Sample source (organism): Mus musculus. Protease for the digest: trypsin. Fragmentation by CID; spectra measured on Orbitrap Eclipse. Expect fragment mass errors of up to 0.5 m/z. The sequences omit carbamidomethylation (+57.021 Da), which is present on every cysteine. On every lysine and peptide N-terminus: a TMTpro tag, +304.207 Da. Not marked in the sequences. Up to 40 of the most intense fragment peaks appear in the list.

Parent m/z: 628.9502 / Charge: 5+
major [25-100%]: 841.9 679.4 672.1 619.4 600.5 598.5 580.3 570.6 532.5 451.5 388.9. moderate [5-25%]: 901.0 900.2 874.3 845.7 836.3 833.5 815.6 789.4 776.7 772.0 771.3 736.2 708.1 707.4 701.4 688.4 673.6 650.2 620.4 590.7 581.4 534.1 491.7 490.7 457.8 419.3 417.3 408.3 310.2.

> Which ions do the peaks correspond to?
388.9 = y4++; 417.3 = y5++; 419.3 = b1+; 451.5 = y1+; 532.5 = b2+; 580.3 = y2+; 581.4 = y2+ isotope; 598.5 = y8++; 619.4 = b3+; 620.4 = b3+ isotope; 672.1 = y9++; 679.4 = y3+; 707.4 = y10++; 736.2 = b11++; 776.7 = y4+; 815.6 = b5+; 833.5 = y5+; 836.3 = y12++; 900.2 = b14++

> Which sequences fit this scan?
NLSPVVSNELLEQAFSQFGPVEK
Certainty: confident

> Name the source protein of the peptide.
Paraspeckle component 1 (Pspc1, Q8R326), residues 161 to 183.

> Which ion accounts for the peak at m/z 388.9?
For m/z 388.9, the assignment is y4++: the last 4 residues (PVEK), charge 2+.

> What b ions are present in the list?
b1, b2, b3, b5, b11 and b14.

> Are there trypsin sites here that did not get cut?
No site was missed.